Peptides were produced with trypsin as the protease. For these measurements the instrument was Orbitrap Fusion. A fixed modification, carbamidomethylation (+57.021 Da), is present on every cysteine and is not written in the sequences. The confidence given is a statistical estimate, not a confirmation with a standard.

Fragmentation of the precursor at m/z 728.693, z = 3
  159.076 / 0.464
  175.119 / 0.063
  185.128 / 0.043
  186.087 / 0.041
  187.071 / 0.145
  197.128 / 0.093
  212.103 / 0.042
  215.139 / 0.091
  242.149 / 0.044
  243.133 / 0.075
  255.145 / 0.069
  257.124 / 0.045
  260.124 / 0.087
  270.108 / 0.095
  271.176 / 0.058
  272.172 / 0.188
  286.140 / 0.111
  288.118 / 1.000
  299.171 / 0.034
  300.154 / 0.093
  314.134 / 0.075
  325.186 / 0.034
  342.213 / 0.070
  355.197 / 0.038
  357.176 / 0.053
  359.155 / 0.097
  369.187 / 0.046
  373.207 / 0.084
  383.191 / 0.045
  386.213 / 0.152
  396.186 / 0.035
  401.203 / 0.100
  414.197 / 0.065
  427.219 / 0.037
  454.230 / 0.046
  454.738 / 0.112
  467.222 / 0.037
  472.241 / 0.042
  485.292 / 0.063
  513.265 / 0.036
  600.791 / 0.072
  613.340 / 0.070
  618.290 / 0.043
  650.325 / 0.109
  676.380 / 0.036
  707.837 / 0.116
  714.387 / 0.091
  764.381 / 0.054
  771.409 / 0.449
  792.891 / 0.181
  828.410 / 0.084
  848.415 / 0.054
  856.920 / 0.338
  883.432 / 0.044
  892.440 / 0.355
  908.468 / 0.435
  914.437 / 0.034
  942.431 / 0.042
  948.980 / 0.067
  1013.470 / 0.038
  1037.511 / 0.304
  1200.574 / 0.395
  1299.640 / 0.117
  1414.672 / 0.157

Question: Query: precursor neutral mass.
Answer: Take the m/z, subtract 1.00728, multiply what remains by 3, and you get 2183.057 Da.

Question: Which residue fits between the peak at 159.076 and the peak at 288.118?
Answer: The spacing comes out at 129.042. That corresponds to glutamate (E), residue mass 129.043.

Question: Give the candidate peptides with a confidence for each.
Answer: {"TGEIAGAGLDVYEHGTQVNPR": 0.99}

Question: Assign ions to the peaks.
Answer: b_2 (159.076), y_1 (175.119), IA internal (185.128), GAG internal (186.087), GE internal (187.071), NP internal (212.103), EI-CO internal (215.139), IAG internal (242.149), EI internal (243.133), y_2-NH3 (255.145), AGAG internal (257.124), a_3 (260.124), b_3-H2O (270.108), y_2 (272.172), GLD internal (286.140), b_3 (288.118), GAGL internal (299.171), GEI internal (300.154), AGLD internal (357.176), y_3-NH3 (369.187), a_4 (373.207), b_4-H2O (383.191), y_3 (386.213), b_4 (401.203), b_5-H2O (454.230), y_8^2+ (454.738), b_5 (472.241), y_10^2+ (600.791), y_5 (613.340), y_11^2+ (650.325), y_12^2+ (707.837), y_6 (714.387), y_13^2+ (764.381), y_7 (771.409), y_14^2+ (792.891), y_15^2+ (828.410), y_16^2+ (856.920), y_17-H2O^2+ (883.432), y_17^2+ (892.440), y_8 (908.468), y_18^2+ (948.980), y_9 (1037.511), y_10 (1200.574), y_11 (1299.640), y_12 (1414.672)

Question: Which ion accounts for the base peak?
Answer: The peak at m/z 288.118 is the ion b_3, which here means the first 3 residues (TGE), charge 1+.

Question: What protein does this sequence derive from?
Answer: D-isomer specific 2-hydroxyacid dehydrogenase family protein (SPO0632, Q5LVR8, Ruegeria pomeroyi), residues 258 to 278.